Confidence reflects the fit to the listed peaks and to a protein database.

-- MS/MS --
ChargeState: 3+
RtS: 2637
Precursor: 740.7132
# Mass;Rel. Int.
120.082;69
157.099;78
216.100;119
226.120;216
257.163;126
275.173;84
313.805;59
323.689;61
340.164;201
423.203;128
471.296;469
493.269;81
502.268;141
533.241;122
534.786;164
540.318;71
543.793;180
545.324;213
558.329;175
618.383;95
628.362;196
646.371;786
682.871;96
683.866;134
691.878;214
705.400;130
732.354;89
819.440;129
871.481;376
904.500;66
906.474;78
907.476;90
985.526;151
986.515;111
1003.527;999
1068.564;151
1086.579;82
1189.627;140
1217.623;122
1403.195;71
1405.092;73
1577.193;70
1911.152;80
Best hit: RQLFTPQNTMPSNFSPVQK
Match confidence: 99%
Chemical formula: C98H154N28O29S | Explained intensity: 81% | Backbone bonds with an ion: 12 of 18 | Stretches of unproven order: R1-F4, P6-Q7, P16-V17, Q18-K19
Peaks accounted for:
1003.527  y9
646.371  b5
471.296  y4
871.481  b7
226.120  int. PQ
545.324  b4
340.164  int. PQN
628.362  b5-H2O
543.793  b9++
558.329  y5
534.786  b9-H2O++
1068.564  b9-H2O
985.526  b8
502.268  y9++
1189.627  a10
705.400  y6
819.440  y7
257.163  y2-H2O
533.241  int. PSNFS
1217.623  b10
216.100  int. NT
907.476  y8 iso1
275.173  y2
1086.579  b9
493.269  b8++
906.474  y8
540.318  y5-H2O
120.082  imm F
323.689  b5++

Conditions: The material is from Trichoplusia ni. Recorded for this sample: strain: High Five cells; material: purified recombinant human UBR4/KCMF1/CALM1 complex with copurified insect proteins; extract: HisTrap affinity and size-exclusion purification. Digestion enzyme: trypsin. Setup: Orbitrap Exploris 480, HCD.